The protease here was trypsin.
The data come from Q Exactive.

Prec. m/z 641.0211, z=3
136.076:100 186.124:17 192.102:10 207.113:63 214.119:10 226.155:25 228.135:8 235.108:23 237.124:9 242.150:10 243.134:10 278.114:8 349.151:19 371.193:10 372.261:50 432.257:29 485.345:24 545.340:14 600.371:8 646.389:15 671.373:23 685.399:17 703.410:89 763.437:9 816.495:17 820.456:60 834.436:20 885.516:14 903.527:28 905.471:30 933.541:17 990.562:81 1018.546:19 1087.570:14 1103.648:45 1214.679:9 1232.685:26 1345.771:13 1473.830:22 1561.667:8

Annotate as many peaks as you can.
y_3 +PKK 372.261 | y_4 +L 485.345 | y_5 +D 600.371 | y_6 +Y 763.437 | y_7 +G 820.456 | y_8 +L 933.541 | y_9 +G 990.562 | y_10 +L 1103.648 | y_11 +E 1232.685 | y_12 +L 1345.771 | y_14 +GA 1473.830 | b_2 +AY 235.108 | b_3 +N 349.151 | y_11-H2O 1214.679 | a_2 207.113 | NV-CO internal 186.124 | NV internal 214.119 | PK internal 226.155 | VGA internal 228.135 | GAL internal 242.150 | LE internal 243.134 | YN internal 278.114 | GALE internal 371.193 | immonium Y 136.076

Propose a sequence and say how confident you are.
  AYNVGALELGLGYDLPKK (99%)
Likely interfering peptide: KVSENLYALSLGTIGVTR (3+), giving y_4 432.257 | y_5 545.340 | y_6 646.389 | b_6 671.373 | y_7 703.410 | y_8 816.495 | b_7 834.436 | y_9 903.527 | b_8 905.471